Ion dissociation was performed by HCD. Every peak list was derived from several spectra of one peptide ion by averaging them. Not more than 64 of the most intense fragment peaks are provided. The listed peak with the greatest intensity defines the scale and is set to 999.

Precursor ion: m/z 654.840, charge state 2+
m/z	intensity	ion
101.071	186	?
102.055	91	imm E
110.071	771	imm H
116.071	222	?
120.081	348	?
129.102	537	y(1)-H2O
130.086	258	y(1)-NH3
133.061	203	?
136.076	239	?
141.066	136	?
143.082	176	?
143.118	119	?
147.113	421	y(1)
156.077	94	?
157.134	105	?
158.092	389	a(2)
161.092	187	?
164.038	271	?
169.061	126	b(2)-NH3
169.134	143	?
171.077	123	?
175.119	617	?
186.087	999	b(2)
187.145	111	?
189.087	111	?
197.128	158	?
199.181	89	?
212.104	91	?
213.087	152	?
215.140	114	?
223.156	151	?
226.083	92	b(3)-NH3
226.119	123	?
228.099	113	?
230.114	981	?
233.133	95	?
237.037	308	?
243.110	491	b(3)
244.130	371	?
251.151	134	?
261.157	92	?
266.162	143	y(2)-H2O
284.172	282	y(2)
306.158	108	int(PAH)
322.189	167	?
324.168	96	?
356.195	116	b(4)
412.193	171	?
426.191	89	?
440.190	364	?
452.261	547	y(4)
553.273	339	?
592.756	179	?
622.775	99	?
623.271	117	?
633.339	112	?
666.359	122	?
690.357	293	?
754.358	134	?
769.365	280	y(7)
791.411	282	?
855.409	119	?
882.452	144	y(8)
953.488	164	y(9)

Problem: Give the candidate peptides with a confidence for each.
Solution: NAGLALGMEPAHK (confident, 99%)